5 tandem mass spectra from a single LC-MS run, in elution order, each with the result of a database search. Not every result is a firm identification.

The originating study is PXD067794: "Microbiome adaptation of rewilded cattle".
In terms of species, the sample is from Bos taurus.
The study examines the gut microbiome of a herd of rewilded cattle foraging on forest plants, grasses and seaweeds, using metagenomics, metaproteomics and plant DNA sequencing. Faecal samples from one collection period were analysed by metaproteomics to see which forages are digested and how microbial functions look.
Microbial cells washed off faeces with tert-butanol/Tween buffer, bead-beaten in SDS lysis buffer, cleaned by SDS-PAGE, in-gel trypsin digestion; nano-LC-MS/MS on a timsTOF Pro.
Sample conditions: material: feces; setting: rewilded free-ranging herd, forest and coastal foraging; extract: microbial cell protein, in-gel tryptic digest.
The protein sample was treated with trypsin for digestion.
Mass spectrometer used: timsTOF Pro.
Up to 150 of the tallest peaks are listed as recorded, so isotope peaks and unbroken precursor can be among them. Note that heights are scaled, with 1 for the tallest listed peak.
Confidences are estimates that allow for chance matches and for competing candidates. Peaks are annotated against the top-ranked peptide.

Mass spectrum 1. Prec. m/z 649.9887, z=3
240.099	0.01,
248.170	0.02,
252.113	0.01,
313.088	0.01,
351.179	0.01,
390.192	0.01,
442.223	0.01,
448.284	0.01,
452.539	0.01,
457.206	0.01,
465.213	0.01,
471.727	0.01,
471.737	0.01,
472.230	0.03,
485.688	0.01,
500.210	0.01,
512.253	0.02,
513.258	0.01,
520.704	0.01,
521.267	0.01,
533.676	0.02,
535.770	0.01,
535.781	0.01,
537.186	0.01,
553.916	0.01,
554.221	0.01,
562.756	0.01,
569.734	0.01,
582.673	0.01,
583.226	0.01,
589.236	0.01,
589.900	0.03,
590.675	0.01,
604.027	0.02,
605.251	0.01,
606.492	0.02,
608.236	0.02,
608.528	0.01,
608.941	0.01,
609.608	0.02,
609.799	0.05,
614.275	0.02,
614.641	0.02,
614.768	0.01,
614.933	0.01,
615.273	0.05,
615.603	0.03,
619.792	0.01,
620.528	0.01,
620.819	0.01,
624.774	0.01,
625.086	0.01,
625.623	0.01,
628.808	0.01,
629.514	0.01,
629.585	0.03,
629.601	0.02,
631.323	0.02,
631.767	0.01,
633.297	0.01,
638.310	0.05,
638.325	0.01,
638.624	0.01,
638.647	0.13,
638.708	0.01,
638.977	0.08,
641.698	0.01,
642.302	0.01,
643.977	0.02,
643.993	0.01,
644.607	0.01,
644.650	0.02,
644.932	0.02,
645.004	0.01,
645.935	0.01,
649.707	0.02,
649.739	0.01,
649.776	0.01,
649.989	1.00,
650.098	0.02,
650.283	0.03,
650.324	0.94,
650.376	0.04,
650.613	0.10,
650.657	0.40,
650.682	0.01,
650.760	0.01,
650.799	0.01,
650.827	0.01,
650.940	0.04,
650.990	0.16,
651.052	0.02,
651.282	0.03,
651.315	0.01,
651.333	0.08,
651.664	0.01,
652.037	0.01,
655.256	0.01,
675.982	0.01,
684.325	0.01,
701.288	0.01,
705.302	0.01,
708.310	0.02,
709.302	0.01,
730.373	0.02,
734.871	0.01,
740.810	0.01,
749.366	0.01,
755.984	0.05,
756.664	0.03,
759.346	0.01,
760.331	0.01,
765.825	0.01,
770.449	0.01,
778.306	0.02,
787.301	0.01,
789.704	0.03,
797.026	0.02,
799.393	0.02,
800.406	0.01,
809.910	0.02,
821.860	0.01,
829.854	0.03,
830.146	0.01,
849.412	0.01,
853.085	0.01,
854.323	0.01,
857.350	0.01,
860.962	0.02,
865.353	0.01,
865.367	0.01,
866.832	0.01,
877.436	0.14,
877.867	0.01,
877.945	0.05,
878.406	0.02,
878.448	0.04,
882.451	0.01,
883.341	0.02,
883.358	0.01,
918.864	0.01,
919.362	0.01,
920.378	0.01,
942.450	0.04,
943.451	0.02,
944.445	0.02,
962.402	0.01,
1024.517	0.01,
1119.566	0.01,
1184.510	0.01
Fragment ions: 730.373 is y6, 942.450 is y8 +PD, 471.727 is y8^2, 535.781 is y9^2 +K, 620.819 is y11^2 +VA, 734.871 is y14^2 +GGN, 799.393 is y15^2 +E, 877.436 is y17^2 +GV, 252.113 is b3 +GHG, 351.179 is b4 +V, 708.310 is b8, 878.406 is b10 +VA, 609.799 is b13^2 +KPD, 643.993 is prec-H2O^3, 649.989 is prec^3, 650.324 is prec^3+i, 650.657 is prec^3+2i, 877.945 is y17^2+i, 878.448 is y17^2+2i, 943.451 is y8+i
Peptide: GHGVEGGNVAKPDPEVTER
Confidence: 0.70
Not ruled out: n/a

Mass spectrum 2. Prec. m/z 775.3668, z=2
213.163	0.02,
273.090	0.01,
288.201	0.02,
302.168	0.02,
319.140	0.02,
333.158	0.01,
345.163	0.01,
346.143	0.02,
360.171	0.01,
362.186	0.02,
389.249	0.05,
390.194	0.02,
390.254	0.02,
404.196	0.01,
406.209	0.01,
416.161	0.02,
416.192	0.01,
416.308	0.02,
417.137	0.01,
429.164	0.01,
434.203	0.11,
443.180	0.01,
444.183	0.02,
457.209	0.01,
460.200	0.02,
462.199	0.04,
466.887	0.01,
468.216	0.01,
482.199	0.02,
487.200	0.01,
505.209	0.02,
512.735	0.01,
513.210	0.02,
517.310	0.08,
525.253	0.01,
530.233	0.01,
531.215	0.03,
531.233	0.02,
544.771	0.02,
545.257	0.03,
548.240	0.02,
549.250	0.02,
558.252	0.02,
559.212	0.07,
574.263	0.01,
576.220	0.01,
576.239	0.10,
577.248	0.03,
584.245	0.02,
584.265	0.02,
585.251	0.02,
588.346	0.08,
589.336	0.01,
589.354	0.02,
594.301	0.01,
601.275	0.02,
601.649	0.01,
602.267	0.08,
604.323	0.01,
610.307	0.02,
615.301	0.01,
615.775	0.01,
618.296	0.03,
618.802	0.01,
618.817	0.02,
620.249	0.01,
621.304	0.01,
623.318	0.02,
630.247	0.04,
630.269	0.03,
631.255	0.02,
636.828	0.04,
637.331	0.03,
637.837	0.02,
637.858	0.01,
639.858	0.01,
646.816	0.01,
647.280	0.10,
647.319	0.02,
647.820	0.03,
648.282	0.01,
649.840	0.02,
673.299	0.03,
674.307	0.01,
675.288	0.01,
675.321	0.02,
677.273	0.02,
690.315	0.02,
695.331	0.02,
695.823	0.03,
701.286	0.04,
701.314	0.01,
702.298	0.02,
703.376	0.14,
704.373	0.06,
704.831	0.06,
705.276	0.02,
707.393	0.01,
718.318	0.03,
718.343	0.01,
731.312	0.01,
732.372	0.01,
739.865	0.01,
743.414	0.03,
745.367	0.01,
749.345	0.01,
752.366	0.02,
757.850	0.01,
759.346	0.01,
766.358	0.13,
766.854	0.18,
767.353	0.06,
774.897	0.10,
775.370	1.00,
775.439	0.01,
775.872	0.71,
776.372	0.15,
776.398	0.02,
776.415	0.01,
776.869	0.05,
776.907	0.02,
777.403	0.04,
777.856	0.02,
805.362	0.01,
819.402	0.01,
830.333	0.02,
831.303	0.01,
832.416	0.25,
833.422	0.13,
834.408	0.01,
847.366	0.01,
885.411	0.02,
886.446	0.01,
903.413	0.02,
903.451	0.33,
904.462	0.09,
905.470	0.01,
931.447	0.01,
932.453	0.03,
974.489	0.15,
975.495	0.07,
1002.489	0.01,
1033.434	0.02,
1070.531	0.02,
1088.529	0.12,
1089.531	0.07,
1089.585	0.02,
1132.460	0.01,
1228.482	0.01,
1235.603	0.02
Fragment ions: 288.201 is y2 +LR, 389.249 is y3 +T, 517.310 is y4 +Q, 588.346 is y5 +A, 703.376 is y6 +D, 832.416 is y7 +E, 903.451 is y8 +A, 974.489 is y9 +A, 1088.529 is y10 +N, 544.771 is y10^2, 1235.603 is y11 +F, 618.296 is y11^2, 646.816 is y12^2 +G, 462.199 is b5, 576.239 is b6 +N, 647.280 is b7 +A, 718.318 is b8 +A, 847.366 is b9 +E, 1033.434 is b11 +DA, 1070.531 is y10-H2O, 695.331 is y13-H2O^2, 695.823 is y13-NH3^2, 444.183 is b5-H2O, 559.212 is b6-NH3, 630.247 is b7-NH3, 701.286 is b8-NH3, 830.333 is b9-NH3, 434.203 is a5, 766.358 is prec-H2O^2, 766.854 is prec-NH3^2, 775.370 is prec^2, 319.140 is int. GFN, 333.158 is int. FNA, 404.196 is int. FNAA, 390.254 is y3+i, 589.354 is y5+i, 618.802 is y11^2+i, 631.255 is b7-NH3+i, 647.319 is y12^2+i, 648.282 is b7+i, 704.373 is y6+i, 767.353 is prec-NH3^2+i, 775.872 is prec^2+i, 776.372 is prec^2+2i, 776.869 is prec^2+3i, 833.422 is y7+i, 904.462 is y8+i, 905.470 is y8+2i, 975.495 is y9+i, 1089.531 is y10+i
Peptide: AAS(fo)GFNAAEDAQTLR
Confidence: 0.85
Not ruled out: n/a
Error: +1.4 ppm; Order taken from the database: A1-S3, L14-R15

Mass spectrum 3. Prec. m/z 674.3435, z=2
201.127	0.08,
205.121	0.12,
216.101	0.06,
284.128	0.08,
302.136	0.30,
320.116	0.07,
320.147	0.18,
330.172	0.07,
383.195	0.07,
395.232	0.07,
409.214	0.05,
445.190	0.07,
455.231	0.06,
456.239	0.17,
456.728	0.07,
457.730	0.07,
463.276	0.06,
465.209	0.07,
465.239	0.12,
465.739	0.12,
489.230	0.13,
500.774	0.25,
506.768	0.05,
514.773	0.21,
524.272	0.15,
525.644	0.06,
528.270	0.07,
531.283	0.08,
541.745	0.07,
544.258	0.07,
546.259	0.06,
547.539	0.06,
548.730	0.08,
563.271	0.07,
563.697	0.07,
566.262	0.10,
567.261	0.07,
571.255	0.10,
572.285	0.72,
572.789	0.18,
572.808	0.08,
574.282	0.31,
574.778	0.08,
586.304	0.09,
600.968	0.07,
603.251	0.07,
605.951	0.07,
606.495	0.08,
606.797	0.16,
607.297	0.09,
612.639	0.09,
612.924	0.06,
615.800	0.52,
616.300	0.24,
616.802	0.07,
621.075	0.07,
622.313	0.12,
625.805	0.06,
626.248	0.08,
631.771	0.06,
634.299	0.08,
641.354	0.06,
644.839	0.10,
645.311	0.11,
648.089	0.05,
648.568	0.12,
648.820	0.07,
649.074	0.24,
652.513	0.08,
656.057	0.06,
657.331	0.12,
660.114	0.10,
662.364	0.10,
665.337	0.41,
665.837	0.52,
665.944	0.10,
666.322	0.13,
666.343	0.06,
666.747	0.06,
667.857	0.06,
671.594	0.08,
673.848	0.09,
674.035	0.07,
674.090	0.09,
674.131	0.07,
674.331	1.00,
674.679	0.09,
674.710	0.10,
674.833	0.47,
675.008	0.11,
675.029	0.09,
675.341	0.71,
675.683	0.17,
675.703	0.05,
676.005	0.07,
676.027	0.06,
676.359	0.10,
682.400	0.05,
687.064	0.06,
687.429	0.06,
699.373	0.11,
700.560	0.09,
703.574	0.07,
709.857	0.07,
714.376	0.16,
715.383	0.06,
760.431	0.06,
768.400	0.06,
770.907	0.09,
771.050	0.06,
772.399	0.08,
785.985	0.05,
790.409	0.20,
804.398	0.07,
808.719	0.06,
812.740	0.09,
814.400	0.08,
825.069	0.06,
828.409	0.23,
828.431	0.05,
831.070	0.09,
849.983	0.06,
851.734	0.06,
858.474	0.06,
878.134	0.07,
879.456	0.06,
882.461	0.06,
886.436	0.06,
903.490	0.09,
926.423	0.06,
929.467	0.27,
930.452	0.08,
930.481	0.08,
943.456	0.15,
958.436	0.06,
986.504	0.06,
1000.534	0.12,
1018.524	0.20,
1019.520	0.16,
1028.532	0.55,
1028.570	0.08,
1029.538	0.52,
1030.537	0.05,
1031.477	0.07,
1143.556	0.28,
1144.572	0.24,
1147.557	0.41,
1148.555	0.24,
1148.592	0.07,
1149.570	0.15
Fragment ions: 205.121 is y2 +SV, 320.147 is y3 +D, 634.299 is y6 +NTV, 790.409 is y7 +R, 903.490 is y8 +L, 1018.524 is y9 +D, 1147.557 is y10 +E, 574.282 is y10^2, 201.127 is b2 +SI, 330.172 is b3 +E, 445.190 is b4 +D, 714.376 is b6 +LR, 828.409 is b7 +N, 929.467 is b8 +T, 465.239 is b8^2, 1028.532 is b9 +V, 514.773 is b9^2, 1143.556 is b10 +D, 572.285 is b10^2, 615.800 is b11^2 +S, 302.136 is y3-H2O, 772.399 is y7-H2O, 622.313 is y11-NH3^2, 456.239 is b8-H2O^2, 456.728 is b8-NH3^2, 563.271 is b10-H2O^2, 606.797 is b11-H2O^2, 665.337 is prec-H2O^2, 665.837 is prec-NH3^2, 465.739 is b8^2+i, 572.789 is b10^2+i, 574.778 is y10^2+i, 607.297 is b11-H2O^2+i, 616.300 is b11^2+i, 616.802 is b11^2+2i, 666.343 is prec-NH3^2+i, 715.383 is b6+i, 1019.520 is y9+i, 1029.538 is b9+i, 1030.537 is b9+2i, 1148.555 is y10+i
Peptide: SIEDLRNTVDSV
Confidence: 0.99
Not ruled out: n/a
Error: +3.5 ppm; Order taken from the database: S1-I2

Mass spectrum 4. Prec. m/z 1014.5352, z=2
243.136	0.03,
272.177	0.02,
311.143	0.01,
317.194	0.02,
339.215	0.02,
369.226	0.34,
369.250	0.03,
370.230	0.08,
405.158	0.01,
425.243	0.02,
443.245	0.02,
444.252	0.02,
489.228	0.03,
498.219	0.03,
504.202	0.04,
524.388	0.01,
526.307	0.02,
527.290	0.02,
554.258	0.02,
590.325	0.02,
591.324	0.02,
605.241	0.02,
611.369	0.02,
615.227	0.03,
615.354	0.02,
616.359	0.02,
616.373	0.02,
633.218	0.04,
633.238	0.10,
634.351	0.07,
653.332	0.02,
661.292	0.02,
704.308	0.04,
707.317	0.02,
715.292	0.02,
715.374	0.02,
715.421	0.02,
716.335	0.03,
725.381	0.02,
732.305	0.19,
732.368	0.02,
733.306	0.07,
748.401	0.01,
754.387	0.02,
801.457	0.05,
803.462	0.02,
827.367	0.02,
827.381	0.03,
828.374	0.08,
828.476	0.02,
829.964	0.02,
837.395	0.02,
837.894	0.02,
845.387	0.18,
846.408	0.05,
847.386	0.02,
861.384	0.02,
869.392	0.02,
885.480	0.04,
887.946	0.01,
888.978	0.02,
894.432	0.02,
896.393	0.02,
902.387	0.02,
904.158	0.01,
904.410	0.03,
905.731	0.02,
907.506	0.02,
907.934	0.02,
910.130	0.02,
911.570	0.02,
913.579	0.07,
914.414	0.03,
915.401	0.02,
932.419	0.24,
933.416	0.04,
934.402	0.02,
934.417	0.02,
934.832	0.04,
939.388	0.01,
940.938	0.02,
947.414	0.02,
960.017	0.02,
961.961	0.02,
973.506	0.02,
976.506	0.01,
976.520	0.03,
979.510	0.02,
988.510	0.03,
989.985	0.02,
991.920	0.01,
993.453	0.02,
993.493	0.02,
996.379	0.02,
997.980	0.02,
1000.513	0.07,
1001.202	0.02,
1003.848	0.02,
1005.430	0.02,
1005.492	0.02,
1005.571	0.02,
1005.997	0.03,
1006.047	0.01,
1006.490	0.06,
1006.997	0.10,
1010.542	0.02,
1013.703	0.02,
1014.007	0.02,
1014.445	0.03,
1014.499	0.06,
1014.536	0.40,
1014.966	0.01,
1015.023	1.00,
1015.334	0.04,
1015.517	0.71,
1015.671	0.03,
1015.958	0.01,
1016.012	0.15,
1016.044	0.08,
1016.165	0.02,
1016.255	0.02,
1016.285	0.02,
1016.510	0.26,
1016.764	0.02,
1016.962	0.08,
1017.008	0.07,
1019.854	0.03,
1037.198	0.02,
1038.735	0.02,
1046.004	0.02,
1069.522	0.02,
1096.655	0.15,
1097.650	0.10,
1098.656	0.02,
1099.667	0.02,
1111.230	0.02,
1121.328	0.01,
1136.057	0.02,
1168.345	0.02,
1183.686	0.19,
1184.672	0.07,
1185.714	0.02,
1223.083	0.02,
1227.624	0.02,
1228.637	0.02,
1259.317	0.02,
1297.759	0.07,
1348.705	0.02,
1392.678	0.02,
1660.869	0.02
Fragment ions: 272.177 is y2 +PR, 369.226 is y3 +P, 615.354 is y5 +FV, 801.457 is y7 +SV, 1096.655 is y10 +PVV, 1183.686 is y11 +S, 504.202 is b5, 633.238 is b6 +E, 732.305 is b7 +V, 845.387 is b8 +L, 932.419 is b9 +S, 1227.624 is b12 +PVV, 615.227 is b6-H2O, 827.381 is b8-H2O, 914.414 is b9-H2O, 605.241 is a6, 704.308 is a7, 1014.536 is prec^2, 370.230 is y3+i, 733.306 is b7+i, 933.416 is b9+i, 934.417 is b9+2i, 1097.650 is y10+i, 1098.656 is y10+2i, 1099.667 is y10+3i, 1228.637 is b12+i
Peptide: SESEAEVLSPVVSVFVPPR
Confidence: 0.99
Not ruled out: n/a
Error: -0.8 ppm; Order taken from the database: S1-A5, P10-V12, S13-V14, F15-V16, P18-R19

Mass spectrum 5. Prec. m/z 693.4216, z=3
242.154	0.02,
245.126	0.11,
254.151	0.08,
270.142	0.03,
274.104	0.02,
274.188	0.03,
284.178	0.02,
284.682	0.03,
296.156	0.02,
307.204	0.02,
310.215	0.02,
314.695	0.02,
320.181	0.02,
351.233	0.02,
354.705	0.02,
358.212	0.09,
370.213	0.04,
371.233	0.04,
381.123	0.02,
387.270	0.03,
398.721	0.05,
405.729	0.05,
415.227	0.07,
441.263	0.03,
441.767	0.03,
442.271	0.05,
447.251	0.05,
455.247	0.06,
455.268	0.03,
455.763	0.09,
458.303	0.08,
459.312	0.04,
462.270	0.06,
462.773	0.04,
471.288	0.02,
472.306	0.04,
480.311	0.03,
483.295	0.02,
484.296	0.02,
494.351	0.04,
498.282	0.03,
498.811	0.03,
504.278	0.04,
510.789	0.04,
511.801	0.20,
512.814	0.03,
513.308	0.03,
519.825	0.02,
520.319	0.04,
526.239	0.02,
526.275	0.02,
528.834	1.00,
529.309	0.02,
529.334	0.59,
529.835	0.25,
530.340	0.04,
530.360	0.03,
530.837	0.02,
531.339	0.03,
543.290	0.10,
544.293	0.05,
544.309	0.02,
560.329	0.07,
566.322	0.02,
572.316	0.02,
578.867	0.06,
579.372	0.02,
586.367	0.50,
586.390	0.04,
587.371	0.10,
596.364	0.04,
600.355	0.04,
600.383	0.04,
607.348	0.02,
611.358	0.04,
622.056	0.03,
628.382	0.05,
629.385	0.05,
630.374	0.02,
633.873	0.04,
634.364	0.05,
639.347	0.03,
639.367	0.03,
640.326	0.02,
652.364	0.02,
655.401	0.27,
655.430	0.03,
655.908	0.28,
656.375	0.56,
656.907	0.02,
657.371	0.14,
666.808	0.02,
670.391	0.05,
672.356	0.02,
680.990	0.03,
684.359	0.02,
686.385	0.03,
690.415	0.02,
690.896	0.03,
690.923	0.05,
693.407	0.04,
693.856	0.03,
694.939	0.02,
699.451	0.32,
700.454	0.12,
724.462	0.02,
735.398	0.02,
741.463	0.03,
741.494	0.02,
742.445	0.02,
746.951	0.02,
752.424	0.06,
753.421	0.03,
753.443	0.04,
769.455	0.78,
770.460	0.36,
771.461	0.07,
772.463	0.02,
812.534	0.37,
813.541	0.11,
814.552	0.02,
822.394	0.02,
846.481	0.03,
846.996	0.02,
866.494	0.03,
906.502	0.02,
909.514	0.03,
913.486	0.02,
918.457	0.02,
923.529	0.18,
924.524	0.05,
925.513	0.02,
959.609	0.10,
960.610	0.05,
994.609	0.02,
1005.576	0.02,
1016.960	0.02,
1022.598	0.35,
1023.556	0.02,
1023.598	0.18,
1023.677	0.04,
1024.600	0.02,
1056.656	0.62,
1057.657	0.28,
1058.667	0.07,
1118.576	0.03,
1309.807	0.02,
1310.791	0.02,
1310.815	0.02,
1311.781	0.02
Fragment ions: 274.188 is y2 +VR, 387.270 is y3 +L, 458.303 is y4 +A, 586.367 is y5 +Q, 699.451 is y6 +L, 812.534 is y7 +L, 959.609 is y8 +F, 480.311 is y8^2, 1056.656 is y9 +P, 528.834 is y9^2, 1309.807 is y12 +PGV, 655.401 is y12^2, 415.227 is b3 +(cam)-TKQ, 543.290 is b4 +Q, 656.375 is b5 +L, 769.455 is b6 +I, 866.494 is b7 +P, 923.529 is b8 +G, 462.270 is b8^2, 1022.598 is b9 +V, 511.801 is b9^2, 560.329 is b10^2 +P, 633.873 is b11^2 +F, 690.415 is b12^2 +L, 746.951 is b13^2 +L, 846.481 is b15^2 +QA, 520.319 is y9-NH3^2, 270.142 is b2-NH3, 639.347 is b5-NH3, 320.181 is b5-NH3^2, 752.424 is b6-NH3, 906.502 is b8-NH3, 1005.576 is b9-NH3, 741.463 is a6, 994.609 is a9, 245.126 is int. PF, 254.151 is int. PGV, 358.212 is int. PFL, 483.295 is int. QQLI, 611.358 is int. PGVPFL, 670.391 is int. PFLLQA, 462.773 is b8^2+i, 529.334 is y9^2+i, 529.835 is y9^2+2i, 530.340 is y9^2+3i, 544.293 is b4+i, 587.371 is y5+i, 655.908 is y12^2+i, 700.454 is y6+i, 753.421 is b6-NH3+i, 770.460 is b6+i, 771.461 is b6+2i, 772.463 is b6+3i, 813.541 is y7+i, 960.610 is y8+i, 1023.598 is b9+i, 1024.600 is b9+2i, 1057.657 is y9+i, 1058.667 is y9+2i, 1310.815 is y12+i
Peptide: (cam)-TKQQLIPGVPFLLQALVR
Confidence: 0.35
Not ruled out: TK(cam)QQLIPGVPFLLQALVR, 0.25
The peaks do not settle the modification site.